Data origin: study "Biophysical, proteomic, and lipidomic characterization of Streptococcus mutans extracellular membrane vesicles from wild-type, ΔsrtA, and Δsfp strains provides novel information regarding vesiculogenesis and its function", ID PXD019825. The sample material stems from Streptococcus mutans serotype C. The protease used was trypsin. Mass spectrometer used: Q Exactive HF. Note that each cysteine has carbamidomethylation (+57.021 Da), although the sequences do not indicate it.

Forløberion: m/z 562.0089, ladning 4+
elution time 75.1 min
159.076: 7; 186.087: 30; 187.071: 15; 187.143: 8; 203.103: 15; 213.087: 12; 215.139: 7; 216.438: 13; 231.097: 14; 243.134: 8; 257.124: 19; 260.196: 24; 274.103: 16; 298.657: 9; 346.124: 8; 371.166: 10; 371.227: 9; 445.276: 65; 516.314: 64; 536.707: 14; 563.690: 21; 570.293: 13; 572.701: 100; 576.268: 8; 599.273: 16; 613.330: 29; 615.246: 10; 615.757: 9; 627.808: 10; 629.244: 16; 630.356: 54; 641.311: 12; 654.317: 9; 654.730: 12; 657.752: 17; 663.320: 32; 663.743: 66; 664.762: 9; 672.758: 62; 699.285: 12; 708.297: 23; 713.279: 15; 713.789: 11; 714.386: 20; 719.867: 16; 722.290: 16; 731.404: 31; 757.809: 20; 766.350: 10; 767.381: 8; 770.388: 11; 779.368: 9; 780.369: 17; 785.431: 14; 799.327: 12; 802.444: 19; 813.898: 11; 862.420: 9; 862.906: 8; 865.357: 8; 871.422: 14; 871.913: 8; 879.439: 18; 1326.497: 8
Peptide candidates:
1. EGEGDICQDCHKWQNLKK, probability 60%
2. something unlisted, probability 40%
Annotated peaks: 879.439 y13++, 187.071 b2+, 813.898 y12-H2O++, 799.327 b13-H2O++, 159.076 a2+